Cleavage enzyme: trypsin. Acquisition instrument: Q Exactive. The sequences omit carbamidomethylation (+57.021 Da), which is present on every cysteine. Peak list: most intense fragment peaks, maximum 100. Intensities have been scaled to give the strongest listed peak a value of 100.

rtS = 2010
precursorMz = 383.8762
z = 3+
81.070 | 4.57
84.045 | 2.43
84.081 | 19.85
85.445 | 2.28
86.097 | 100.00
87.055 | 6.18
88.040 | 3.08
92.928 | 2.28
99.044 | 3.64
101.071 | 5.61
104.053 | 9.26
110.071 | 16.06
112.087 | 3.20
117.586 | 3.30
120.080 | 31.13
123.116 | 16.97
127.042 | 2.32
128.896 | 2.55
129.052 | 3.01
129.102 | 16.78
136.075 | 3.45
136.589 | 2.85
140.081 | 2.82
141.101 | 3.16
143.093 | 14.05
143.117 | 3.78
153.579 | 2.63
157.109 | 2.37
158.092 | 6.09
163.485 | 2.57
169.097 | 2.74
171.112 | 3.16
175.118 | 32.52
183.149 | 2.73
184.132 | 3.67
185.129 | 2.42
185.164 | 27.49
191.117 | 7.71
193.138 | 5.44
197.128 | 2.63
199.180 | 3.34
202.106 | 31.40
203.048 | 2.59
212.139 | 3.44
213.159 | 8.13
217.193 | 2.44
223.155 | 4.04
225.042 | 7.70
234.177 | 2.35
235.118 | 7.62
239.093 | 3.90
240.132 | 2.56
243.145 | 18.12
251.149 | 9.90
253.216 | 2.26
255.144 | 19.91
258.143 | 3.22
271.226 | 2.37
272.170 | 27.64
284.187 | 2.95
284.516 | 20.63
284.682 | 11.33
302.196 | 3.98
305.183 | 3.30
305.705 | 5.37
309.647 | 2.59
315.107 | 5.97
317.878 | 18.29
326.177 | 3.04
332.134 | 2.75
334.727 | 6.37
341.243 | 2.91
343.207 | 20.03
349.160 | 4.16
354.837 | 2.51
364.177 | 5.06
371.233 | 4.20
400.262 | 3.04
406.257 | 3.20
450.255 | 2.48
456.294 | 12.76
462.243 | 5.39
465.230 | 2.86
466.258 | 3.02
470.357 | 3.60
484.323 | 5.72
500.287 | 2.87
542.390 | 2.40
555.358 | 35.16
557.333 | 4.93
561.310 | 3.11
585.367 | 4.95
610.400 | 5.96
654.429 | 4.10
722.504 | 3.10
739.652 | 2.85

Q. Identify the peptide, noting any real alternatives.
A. NPHLMTLAPR
Conf.: 99%

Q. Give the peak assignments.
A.
  175.118 y1
  272.170 y2
  136.589 y2++
  343.207 y3
  456.294 y4
  557.333 y5
  349.160 b3
  462.243 b4
  157.109 y1-H2O
  158.092 y1-NH3
  255.144 y2-NH3
  326.177 y3-NH3
  332.134 b3-NH3
  87.055 a1
  86.097 immonium L/I
  104.053 immonium M
  110.071 immonium H
  112.087 immonium R-NH3

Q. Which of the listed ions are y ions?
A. y1, y2, y3, y4 and y5.

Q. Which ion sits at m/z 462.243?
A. It is b4 at m/z 462.243: the first 4 residues (NPHL), charge 1+.